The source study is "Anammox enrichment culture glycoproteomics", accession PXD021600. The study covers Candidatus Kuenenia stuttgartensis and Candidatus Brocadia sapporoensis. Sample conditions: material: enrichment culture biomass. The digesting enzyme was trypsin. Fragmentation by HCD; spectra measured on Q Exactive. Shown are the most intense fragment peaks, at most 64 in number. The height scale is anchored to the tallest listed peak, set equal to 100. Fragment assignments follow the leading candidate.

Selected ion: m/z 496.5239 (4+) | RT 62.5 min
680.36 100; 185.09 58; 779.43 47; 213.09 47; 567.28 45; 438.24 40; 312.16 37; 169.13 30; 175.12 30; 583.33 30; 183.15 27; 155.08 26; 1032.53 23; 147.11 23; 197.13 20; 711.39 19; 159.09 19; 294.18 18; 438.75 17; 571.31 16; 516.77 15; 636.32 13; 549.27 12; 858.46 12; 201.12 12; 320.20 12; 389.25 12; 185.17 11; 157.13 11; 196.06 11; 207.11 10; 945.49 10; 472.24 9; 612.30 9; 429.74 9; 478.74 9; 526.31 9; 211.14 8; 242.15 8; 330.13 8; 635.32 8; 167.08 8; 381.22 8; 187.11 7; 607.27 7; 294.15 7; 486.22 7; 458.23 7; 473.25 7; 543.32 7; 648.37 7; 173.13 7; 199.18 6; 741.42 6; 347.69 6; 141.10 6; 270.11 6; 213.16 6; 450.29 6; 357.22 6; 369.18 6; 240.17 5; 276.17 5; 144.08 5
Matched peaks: 175.12 -> y1, 330.13 -> internal DDV, 347.69 -> y6-NH3(2+), 357.22 -> b3, 389.25 -> y3, 429.74 -> y7(2+), 458.23 -> internal KDDV, 472.24 -> b4, 473.25 -> y8(2+), 516.77 -> y9(2+), 526.31 -> y4, 543.32 -> a5, 571.31 -> b5, 583.33 -> y5, 711.39 -> y6, 741.42 -> b7, 858.46 -> y7, 945.49 -> y8, 1032.53 -> y9
Suggested sequence: LKDDVIGPISSFQGHTIR, high, 99%
Error: +4.0 ppm; Share of listed intensity explained: 23%; Bond coverage: 12 of 17; From protein: Nucleoside diphosphate kinase (ndk, Q1PZI4); Protein's organism: Kuenenia stuttgartiensis; Observed mass: 1982.066 Da